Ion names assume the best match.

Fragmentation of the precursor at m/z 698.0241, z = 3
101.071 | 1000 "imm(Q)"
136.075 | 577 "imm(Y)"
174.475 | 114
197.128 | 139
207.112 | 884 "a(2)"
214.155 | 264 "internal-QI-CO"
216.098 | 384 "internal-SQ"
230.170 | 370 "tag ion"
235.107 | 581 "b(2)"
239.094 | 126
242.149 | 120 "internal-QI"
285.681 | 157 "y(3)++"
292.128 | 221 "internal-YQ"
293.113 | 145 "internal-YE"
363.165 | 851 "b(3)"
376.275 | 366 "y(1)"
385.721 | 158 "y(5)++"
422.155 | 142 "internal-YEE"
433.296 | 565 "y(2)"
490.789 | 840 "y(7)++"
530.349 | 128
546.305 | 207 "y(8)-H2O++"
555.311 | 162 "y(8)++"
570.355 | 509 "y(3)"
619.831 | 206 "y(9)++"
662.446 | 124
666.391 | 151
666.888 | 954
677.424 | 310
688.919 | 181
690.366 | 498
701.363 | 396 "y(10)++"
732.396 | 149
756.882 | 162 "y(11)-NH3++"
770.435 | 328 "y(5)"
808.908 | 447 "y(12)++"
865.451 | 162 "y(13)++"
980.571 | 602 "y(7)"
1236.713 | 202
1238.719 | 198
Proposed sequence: AYQISQYEEPIAEHGK[+229.1629] (prob. 0.99)
Protein match: Aspartyl/glutamyl-tRNA(Asn/Gln) amidotransferase subunit B (gatB, A0A6P1ZJX9)
Precursor neutral mass: 2091.050 Da

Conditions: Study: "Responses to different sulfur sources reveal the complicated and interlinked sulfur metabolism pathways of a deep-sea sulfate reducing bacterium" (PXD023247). Derived from Oceanidesulfovibrio marinus. Sample details: run type: fraction series; strain: CS1; material: cells. Enzyme used for proteolysis: trypsin. Instrument used: Q Exactive Plus. Fragmentation used: HCD.